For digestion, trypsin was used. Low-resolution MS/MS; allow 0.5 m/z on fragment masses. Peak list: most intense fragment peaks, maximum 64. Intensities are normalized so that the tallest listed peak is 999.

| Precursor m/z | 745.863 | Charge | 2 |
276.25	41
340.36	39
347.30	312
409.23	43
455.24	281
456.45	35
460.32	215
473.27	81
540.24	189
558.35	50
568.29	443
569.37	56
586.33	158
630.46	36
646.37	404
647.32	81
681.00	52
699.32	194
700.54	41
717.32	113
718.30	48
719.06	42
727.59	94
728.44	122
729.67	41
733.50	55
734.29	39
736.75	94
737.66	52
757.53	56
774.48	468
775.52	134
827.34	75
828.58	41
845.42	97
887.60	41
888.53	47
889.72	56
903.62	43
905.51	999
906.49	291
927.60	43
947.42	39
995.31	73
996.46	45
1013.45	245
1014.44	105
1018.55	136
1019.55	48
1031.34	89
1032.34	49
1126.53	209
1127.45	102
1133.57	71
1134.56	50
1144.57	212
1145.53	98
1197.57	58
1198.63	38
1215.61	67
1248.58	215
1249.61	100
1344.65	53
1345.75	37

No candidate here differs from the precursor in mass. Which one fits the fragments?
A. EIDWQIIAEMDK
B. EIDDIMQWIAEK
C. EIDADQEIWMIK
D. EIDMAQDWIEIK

The answer is B, EIDDIMQWIAEK. Match counts for b and y ions: 5 for A, 18 for B, 5 for C and 4 for D.

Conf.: very high
Fragment annotation:
276.25  y2
347.30  y3
455.24  b4-H2O
460.32  y4
473.27  b4
558.35  a5
568.29  b5-H2O
569.37  b5-H2O 13C
586.33  b5
646.37  y5
647.32  y5 13C
699.32  b6-H2O
717.32  b6
718.30  b6 13C
736.75  prec-H2O++
774.48  y6
775.52  y6 13C
827.34  b7-H2O
845.42  b7
887.60  y7-H2O
888.53  y7-NH3
905.51  y7
906.49  y7 13C
1013.45  b8-H2O
1018.55  y8
1019.55  y8 13C
1126.53  b9-H2O
1127.45  b9-H2O 13C
1133.57  y9
1134.56  y9 13C
1144.57  b9
1145.53  b9 13C
1197.57  b10-H2O
1215.61  b10
1248.58  y10
1249.61  y10 13C